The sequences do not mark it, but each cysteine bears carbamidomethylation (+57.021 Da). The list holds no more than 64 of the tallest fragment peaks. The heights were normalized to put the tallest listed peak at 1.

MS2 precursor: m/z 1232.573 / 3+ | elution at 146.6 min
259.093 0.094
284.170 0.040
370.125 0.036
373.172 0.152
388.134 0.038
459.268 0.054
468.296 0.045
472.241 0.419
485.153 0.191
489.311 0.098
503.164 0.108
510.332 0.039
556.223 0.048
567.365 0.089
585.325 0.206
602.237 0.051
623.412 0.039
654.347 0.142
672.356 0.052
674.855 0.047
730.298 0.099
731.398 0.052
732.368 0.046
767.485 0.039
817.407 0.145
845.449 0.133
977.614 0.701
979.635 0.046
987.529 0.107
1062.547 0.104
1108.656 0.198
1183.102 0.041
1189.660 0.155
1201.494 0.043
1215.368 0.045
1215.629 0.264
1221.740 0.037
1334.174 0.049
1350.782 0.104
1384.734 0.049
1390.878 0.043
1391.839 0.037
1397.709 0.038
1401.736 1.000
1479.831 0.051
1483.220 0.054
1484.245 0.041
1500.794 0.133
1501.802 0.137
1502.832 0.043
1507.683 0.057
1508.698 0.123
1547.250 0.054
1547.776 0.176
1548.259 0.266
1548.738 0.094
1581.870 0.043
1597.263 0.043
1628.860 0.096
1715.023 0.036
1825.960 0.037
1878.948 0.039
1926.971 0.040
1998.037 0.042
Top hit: EEEDVGAGDQGLMFGYATDETEELMPLTVVLAHK selected as M+1, favoured
Observed mass: 3694.697 Da (M+1 peak)
Explained peaks: y2 at 284.170; y4 at 468.296; y5 at 567.365; y7 at 767.485; y9 at 977.614; y9++ at 489.311; y10 at 1108.656; y11 at 1221.740; y12 at 1350.782; y13 at 1479.831; y27++ at 1483.220; y29++ at 1547.250; b2 at 259.093; b3 at 388.134; b4 at 503.164; b5 at 602.237; b7 at 730.298; b3-H2O at 370.125; b4-H2O at 485.153; internal PLTVV at 510.332; internal PLTVVL at 623.412

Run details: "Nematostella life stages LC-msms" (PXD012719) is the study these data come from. In terms of species, the sample is from Nematostella vectensis. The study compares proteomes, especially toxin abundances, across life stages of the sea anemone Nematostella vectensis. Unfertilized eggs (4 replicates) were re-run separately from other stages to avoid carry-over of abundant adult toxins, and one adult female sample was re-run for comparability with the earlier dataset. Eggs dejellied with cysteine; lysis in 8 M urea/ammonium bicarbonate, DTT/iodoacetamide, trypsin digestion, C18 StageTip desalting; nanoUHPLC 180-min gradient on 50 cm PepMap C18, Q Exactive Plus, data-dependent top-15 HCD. Digested with trypsin. Note that fragmentation was by HCD.